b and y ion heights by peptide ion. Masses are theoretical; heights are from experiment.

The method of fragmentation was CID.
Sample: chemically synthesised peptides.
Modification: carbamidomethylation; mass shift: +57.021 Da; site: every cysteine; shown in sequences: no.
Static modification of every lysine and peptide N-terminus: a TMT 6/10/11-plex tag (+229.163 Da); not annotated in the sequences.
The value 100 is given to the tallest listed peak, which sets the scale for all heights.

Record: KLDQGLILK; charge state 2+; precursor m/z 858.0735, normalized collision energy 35
    (815.54;100) (b3)
    (900.61;52) (y6)
    (1226.79;25) (b7)
    (1339.87;24) (b8)
    (489.36;23) (y2)
    (376.28;22) (y1)
    (587.43;18) (b1)
    (1128.72;17) (y8)
    (1113.70;15) (b6)
    (602.44;13) (y3)
    (772.55;13) (y5)
    (1015.63;13) (y7)
    (613.90;12) (b7++)
    (557.36;10) (b6++)
    (700.51;9) (b2)
    (943.60;8) (b4)
    (670.44;6) (b8++)
    (715.53;5) (y4)
    (1000.62;4) (b5)
    (500.81;2) (b5++)

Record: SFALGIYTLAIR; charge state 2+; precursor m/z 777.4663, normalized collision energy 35
    (906.54;100) (y8)
    (818.50;71) (b6)
    (535.31;68) (b3)
    (648.39;57) (b4)
    (705.41;54) (b5)
    (1019.62;48) (y9)
    (1090.66;46) (y10)
    (736.44;45) (y6)
    (464.27;36) (b2)
    (1237.73;35) (y11)
    (1266.73;28) (b10)
    (981.56;27) (b7)
    (317.20;24) (b1)
    (1082.61;20) (b8)
    (1379.81;13) (b11)
    (849.52;12) (y7)
    (573.37;11) (y5)
    (1195.69;8) (b9)
    (472.32;6) (y4)
    (619.37;6) (y11++)
    (359.24;5) (y3)
    (288.20;3) (y2)
    (545.83;2) (y10++)

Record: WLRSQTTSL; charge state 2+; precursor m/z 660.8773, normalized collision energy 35
    (595.33;100) (b8++)
    (529.33;31) (b2)
    (551.81;31) (b7++)
    (905.51;25) (y8)
    (416.25;17) (b1)
    (501.29;17) (b6++)
    (450.77;14) (b5++)
    (685.43;8) (b3)
    (792.42;8) (y7)
    (219.13;6) (y2)
    (386.74;6) (b4++)
    (900.53;6) (b5)
    (1001.57;6) (b6)
    (1102.62;6) (b7)
    (772.47;3) (b4)